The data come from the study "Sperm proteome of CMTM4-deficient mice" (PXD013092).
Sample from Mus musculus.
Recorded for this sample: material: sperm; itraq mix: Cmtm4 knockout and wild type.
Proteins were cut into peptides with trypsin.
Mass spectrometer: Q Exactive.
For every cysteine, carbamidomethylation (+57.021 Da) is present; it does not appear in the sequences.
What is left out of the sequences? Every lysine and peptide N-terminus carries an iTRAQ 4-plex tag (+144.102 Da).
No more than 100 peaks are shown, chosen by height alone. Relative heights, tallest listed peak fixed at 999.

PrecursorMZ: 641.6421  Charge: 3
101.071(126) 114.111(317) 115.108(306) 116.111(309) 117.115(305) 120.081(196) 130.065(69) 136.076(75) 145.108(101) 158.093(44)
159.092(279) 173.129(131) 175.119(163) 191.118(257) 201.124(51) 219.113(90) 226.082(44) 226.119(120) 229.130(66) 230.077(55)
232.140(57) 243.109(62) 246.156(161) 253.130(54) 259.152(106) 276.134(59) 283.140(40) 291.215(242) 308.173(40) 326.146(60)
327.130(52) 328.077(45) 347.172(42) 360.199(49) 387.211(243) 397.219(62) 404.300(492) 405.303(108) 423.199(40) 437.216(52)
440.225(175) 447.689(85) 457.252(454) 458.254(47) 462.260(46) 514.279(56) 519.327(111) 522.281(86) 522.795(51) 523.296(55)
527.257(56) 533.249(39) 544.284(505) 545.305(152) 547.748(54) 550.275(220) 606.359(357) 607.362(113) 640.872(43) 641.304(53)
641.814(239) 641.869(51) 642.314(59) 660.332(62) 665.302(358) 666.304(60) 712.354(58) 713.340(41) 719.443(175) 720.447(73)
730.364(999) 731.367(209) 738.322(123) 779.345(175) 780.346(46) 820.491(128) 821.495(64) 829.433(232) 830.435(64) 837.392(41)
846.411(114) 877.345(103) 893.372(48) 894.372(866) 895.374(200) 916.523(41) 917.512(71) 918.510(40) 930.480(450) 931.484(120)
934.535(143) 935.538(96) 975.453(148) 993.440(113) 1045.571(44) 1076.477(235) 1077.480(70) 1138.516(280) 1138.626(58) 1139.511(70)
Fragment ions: 101.071 -> Q immonium | 114.111 -> reporter | 115.108 -> reporter | 116.111 -> reporter | 117.115 -> reporter | 136.076 -> Y immonium | 145.108 -> whole tag | 158.093 -> y1-NH3 | 159.092 -> W immonium | 173.129 -> int. VT-CO | 175.119 -> y1 | 201.124 -> int. VT | 226.119 -> int. PQ | 229.130 -> y4^2 | 230.077 -> int. DN | 232.140 -> y2 | 259.152 -> b1 | 283.140 -> int. PQG | 360.199 -> y3 | 387.211 -> b2 | 440.225 -> y4-NH3 | 457.252 -> y4 | 458.254 -> y4 13C | 522.281 -> a3 | 527.257 -> y5-NH3 | 533.249 -> b3-NH3 | 544.284 -> y5 | 550.275 -> b3 | 665.302 -> b4 | 666.304 -> b4 13C | 712.354 -> y6-H2O | 713.340 -> y6-NH3 | 730.364 -> y6 | 731.367 -> y6 13C | 779.345 -> b5 | 780.346 -> b5 13C | 829.433 -> y7 | 830.435 -> y7 13C | 877.345 -> b6-NH3 | 894.372 -> b6 | 895.374 -> b6 13C | 930.480 -> y8 | 931.484 -> y8 13C | 993.440 -> b7 | 1076.477 -> b8-H2O | 1077.480 -> b8-H2O 13C
Hits:
- NQYDNDVTVWSPQGR	very strong, 99%
Chemical formula: C80[13C]3H123N24[15N]O28
Precursor mass error: +0.2 ppm
Explained intensity: 62%
Cleavages seen: 14 of 14
Source protein: Proteasome subunit alpha type-1 (Psma1, Q9R1P4)
Residues: 4-18
Organism: Mus musculus
Neutral mass: 1921.904 Da
Residues the ladder does not order: none